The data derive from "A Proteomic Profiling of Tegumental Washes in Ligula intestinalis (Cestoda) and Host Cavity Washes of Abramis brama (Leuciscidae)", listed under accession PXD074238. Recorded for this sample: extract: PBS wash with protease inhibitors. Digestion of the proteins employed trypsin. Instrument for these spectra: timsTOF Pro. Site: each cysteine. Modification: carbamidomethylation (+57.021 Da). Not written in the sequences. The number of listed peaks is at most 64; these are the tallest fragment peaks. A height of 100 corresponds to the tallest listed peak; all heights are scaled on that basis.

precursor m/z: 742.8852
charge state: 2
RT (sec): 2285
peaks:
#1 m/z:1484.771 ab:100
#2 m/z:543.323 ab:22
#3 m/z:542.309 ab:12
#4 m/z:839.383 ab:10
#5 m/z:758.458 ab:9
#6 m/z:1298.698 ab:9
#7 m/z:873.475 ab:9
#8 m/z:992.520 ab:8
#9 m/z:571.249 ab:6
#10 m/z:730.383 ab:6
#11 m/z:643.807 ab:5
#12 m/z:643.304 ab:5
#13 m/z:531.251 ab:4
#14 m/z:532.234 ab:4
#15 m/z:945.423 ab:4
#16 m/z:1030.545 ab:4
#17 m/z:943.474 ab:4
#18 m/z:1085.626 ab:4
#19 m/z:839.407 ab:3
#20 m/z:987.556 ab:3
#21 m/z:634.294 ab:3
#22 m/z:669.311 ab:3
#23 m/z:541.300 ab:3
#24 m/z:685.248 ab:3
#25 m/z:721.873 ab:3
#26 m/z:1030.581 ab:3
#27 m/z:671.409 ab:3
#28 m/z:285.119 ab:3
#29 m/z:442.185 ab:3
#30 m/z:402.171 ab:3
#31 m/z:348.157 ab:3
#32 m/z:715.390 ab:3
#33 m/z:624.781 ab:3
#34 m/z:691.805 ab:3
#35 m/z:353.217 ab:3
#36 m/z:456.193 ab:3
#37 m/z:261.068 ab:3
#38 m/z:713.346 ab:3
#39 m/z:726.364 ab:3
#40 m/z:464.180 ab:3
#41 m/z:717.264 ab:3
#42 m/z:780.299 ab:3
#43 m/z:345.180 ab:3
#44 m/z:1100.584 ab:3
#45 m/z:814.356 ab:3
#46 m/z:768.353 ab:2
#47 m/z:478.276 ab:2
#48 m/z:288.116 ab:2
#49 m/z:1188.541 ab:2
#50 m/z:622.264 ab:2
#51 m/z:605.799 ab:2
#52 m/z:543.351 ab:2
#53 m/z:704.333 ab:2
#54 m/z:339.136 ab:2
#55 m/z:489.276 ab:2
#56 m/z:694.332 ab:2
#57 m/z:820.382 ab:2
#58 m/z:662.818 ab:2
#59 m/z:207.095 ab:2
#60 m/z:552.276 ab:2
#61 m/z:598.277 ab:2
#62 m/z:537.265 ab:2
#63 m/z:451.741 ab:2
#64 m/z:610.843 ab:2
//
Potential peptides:
- GETNPIDSKPGTIR (prob. 99%)
Elemental formula: C62H105N19O23; Calculated mass: 1483.7631 Da; Error: -4.9 ppm; Explained intensity: 48%; Precursor neutral mass: 1483.756 Da; Termini: one end was not made by the enzyme
Ions assigned: 288.116 [b3], 542.309 [y10 2+], 543.323 [y5], 671.409 [y6], 758.458 [y7], 814.356 [b8], 873.475 [y8], 1298.698 [y12], 1484.771 [precursor]